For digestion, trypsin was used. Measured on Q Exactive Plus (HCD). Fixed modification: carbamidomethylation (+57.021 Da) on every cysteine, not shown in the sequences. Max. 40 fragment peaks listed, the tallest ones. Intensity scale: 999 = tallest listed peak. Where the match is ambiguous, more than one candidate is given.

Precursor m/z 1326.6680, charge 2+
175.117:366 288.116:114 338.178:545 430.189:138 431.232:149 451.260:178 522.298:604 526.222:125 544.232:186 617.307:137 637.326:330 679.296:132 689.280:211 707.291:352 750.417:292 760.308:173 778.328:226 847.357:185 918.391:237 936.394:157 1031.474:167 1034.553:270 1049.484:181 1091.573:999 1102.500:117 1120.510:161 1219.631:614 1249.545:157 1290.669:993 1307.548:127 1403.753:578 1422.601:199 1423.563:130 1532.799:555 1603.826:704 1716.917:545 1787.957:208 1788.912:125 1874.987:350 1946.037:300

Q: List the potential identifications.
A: ADTAAGGYASALAELAQGGNILDAIYR, 99%

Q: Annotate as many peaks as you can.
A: 175.12 y1 | 338.18 y2 | 451.26 y3 | 522.30 y4 | 637.33 y5 | 750.42 y6 | 1034.55 y9 | 1091.57 y10 | 1219.63 y11 | 1290.67 y12 | 1403.75 y13 | 1532.80 y14 | 1603.83 y15 | 1716.92 y16 | 1787.96 y17 | 1874.99 y18 | 1946.04 y19 | 288.12 b3 | 430.19 b5 | 544.23 b7 | 707.29 b8 | 778.33 b9 | 936.39 b11 | 1049.48 b12 | 1120.51 b13 | 1249.55 b14 | 526.22 b7-H2O | 689.28 b8-H2O | 847.36 b10-H2O | 918.39 b11-H2O | 1031.47 b12-H2O | 1102.50 b13-H2O | 679.30 a8

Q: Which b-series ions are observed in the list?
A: b3, b5, b7, b8, b9, b11, b12, b13 and b14.

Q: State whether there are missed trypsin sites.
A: No, none.